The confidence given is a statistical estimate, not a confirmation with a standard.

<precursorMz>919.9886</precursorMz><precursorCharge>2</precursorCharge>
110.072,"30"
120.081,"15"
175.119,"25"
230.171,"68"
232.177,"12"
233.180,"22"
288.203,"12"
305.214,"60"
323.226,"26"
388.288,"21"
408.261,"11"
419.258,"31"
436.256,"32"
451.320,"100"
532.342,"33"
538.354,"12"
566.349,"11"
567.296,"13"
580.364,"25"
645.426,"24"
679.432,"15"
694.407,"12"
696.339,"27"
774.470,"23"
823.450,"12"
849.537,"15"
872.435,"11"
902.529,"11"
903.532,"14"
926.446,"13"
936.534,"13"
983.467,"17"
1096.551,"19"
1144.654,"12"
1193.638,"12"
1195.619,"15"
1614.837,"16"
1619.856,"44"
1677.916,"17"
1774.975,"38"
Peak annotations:
  451.32 y1 +K[TMTpro]
  580.36 y2 +E
  679.43 y3 +V
  849.54 y5 +GL
  436.26 b1 +[TMTpro]-M
  567.30 b2 +M
  696.34 b3 +E
  926.45 b5-CH4SO
  983.47 b6-CH4SO
  1096.55 b7-CH4SO
  1195.62 b8-CH4SO
  408.26 a1
  120.08 Imm-F
  305.21 cleaved tag
Possible sequences:
  [TMTpro]-MMEM[Oxidation]FGLVEK[TMTpro] (prob. 99%)
Modified residues: a TMTpro tag on the N-terminus, oxidation on M4 and a TMTpro tag on K10; Molecular formula: C69[13C]14H137N13[15N]4O22S3; Monoisotopic mass: 1837.9637 Da; Precursor mass error: -0.6 ppm; Explained intensity: 40%; Backbone bonds with an ion: 7 of 9; Protein match: Collagen alpha-1(XIV) chain (COL14A1, Q05707); Position in protein: 1232-1241; Organism: Homo sapiens

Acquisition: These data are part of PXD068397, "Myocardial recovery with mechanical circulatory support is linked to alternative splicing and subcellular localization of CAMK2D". The sample was obtained from Homo sapiens. The proteins had been digested by trypsin. The measurements were made on Q Exactive HF-X. Multiply charged fragments may be listed at their singly charged m/z, since the data were charge-deconvoluted.